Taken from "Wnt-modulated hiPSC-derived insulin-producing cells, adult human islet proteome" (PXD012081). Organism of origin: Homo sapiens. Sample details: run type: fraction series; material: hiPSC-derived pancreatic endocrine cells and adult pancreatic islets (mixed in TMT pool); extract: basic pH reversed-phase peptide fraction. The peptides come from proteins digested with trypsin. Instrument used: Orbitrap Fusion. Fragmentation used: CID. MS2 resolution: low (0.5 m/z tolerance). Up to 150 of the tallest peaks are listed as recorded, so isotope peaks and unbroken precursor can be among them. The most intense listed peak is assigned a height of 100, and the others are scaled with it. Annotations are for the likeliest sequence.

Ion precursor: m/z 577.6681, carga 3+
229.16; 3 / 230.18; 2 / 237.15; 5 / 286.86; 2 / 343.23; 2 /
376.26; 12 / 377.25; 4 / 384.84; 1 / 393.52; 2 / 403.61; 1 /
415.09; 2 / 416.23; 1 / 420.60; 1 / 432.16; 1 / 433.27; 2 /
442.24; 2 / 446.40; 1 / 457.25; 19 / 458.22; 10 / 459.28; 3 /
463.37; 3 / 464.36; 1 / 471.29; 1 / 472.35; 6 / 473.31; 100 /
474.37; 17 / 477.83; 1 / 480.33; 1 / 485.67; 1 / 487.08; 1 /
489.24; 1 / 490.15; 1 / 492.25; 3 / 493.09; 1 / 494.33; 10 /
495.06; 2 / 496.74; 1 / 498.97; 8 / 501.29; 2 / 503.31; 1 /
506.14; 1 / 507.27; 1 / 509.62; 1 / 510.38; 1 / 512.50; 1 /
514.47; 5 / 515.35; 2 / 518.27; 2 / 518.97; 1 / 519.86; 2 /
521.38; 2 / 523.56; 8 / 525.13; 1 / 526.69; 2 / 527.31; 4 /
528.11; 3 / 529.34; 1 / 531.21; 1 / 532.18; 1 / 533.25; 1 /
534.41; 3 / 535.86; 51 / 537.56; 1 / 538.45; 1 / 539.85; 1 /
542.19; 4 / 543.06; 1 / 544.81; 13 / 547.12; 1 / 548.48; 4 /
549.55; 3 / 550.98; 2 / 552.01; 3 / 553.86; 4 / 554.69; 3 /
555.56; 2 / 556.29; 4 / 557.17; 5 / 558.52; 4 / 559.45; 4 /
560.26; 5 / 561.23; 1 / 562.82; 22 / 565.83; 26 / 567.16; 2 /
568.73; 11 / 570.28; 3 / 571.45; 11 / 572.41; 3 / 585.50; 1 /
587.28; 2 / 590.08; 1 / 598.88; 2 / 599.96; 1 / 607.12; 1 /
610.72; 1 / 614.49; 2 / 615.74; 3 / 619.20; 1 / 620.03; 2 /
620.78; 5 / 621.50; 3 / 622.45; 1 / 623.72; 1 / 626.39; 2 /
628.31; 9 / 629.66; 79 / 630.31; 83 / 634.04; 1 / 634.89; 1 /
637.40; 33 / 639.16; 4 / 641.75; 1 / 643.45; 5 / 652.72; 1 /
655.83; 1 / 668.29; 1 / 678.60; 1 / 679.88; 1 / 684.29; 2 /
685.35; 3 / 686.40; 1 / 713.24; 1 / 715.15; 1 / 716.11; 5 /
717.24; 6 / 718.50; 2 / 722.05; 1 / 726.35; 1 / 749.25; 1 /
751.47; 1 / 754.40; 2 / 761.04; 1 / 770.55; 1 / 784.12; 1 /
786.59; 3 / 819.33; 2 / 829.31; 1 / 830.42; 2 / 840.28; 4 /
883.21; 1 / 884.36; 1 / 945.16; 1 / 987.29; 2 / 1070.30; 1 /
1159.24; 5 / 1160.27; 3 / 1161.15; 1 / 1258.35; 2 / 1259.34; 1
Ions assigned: 376.26 -> y1 | 473.31 -> y2 | 643.45 -> y4 | 492.25 -> b2 | 544.81 -> b7²⁺ | 630.31 -> b9²⁺ | 535.86 -> b7-H2O²⁺ | 571.45 -> b8-H2O²⁺ | 494.33 -> b6²⁺ or y7-H2O²⁺ | 377.25 -> y1 13C | 474.37 -> y2 13C | 493.09 -> b2 13C
Peptide: [+229.1629]-YVFSNFTAVPK[+229.1629]
Confidence: firm, 99%
PTMs: a TMT 6/10/11-plex tag on the N-terminus and a TMT 6/10/11-plex tag on K11
Calculated monoisotopic mass: 1729.9809 Da
Mass error: +0.9 ppm
Share of listed intensity explained: 39%
Bond coverage: 4 of 10
Organism: Homo sapiens
Neutral mass: 1729.982 Da
Order taken from the database: Y1-V2, F3-T7, A8-V9